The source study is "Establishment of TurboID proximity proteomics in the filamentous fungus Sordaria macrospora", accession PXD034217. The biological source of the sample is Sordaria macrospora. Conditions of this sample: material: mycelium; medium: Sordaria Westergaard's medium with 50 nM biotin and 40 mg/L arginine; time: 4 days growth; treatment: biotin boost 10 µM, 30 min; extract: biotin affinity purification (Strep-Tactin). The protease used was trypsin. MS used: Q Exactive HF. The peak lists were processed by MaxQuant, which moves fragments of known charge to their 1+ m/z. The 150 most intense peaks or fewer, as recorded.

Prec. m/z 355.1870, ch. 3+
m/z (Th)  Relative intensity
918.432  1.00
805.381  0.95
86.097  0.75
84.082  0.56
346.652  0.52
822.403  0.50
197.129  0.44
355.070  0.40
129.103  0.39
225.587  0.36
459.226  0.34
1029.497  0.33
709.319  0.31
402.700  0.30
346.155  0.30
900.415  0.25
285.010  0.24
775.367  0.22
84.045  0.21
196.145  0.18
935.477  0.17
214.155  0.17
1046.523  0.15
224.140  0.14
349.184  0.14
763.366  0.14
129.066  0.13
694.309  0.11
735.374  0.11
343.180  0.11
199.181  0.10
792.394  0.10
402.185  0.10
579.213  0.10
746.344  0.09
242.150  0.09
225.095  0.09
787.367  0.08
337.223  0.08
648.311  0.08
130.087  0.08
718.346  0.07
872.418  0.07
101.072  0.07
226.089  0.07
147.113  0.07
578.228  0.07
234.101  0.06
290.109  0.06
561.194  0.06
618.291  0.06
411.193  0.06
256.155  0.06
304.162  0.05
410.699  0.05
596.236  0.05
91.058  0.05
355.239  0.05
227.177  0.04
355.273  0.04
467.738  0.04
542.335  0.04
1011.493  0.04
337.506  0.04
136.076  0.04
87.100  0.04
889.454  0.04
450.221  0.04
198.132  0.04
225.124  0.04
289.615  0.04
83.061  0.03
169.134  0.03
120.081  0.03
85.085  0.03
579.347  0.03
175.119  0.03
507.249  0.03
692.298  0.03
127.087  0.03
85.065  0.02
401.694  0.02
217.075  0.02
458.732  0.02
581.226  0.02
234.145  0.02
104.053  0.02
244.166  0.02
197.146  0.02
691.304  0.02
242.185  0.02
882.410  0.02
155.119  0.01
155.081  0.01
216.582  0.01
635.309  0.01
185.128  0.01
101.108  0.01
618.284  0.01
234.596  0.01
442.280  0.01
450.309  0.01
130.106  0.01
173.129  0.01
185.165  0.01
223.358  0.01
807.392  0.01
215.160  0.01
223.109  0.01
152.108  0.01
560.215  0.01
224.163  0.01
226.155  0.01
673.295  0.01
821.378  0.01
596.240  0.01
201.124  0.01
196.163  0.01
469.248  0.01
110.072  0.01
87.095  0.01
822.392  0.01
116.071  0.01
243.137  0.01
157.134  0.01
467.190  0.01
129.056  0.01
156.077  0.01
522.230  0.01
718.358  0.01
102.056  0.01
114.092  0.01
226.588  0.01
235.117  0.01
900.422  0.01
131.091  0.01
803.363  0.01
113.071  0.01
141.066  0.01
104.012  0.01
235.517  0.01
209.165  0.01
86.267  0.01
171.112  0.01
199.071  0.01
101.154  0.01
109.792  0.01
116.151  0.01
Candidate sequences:
- QIILEQGPK with a calcium ion in place of two protons (+37.947 Da); the site is not settled (strong)
From protein: Pyruvate carboxylase (SMACR_05967, A0A8S8ZUM7); Taxon: Sordaria macrospora; Neutral mass: 1062.539 Da
What each peak is: 84.045 immonium Q-17, 84.082 immonium K-17, 85.085 immonium K-17 isotope, 86.097 immonium L/I, 87.100 immonium L/I isotope, 101.072 a1, 101.108 immonium K, 127.087 internal GP-28, 129.103 y1-18, 130.087 y1-17, 130.106 y1-18 isotope, 131.091 y1-17 isotope, 147.113 y1, 155.081 internal GP, 199.181 internal II-28, 214.155 a2, 215.160 a2 isotope, 224.140 b2-18, 225.124 b2-17, 226.155 y2-18, 227.177 internal II, 242.150 b2, 244.166 y2, 289.615 y5-18^2+, 290.109 y5-17^2+, 337.223 b3-18, 346.155 y6-18^2+, 346.652 y6-17^2+, 349.184 parent-18^3+, 402.700 y7-18^2+, 450.309 b4-18, 507.249 internal IILE[Cation:Ca], 578.228 y5-18, 579.213 y5-17, 596.236 y5, 618.284 b5-17, 635.309 b5, 691.304 y6-18, 692.298 y6-17, 709.319 y6, 735.374 a6, 746.344 b6-17, 763.366 b6, 803.363 b7-17, 805.381 y7-17, 822.403 y7, 900.415 b8-17